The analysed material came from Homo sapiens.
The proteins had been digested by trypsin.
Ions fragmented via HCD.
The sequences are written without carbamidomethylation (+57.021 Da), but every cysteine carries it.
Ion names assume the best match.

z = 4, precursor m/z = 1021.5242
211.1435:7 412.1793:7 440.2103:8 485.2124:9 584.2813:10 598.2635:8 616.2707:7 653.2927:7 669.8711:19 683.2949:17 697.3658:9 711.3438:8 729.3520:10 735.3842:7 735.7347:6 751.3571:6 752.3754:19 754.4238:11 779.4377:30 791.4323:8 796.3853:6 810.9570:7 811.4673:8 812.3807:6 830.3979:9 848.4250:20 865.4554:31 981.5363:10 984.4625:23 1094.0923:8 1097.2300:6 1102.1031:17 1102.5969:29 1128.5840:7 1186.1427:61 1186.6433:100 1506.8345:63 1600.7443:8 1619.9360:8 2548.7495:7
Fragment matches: 779.4377 y7, 981.5363 y9, 1128.5840 y10, 669.8711 y12^2, 1506.8345 y14, 1619.9360 y15, 1102.1031 y20^2, 1186.1427 y22^2, 616.2707 b5, 729.3520 b6, 830.3979 b7, 412.1793 b4-H2O, 598.2635 b5-H2O, 711.3438 b6-H2O, 812.3807 b7-H2O, 211.1435 int. LP, 440.2103 int. PNLD, 485.2124 int. PSWN, 584.2813 int. PSWNV, 683.2949 int. PNLDNE, 697.3658 int. PSWNVL, 1102.5969 y20^2 M+1, 1186.6433 y22^2 M+1
Best hit: EAQTWLTSPNLDNELPAPSWNVLPAPLFTTPGHLLDK
How sure: 0.90
Modified residues: none
Matched intensity: 71%
From protein: 2'-5'-oligoadenylate synthase 2 (OAS2, P29728)
Residues: 314-350
Species: Homo sapiens
Measured neutral mass: 4082.068 Da
Residues whose order the peaks leave open: E1-W5, S8-L15, P16-A17, P18-V22, P24-A25, P26-L27, P31-K37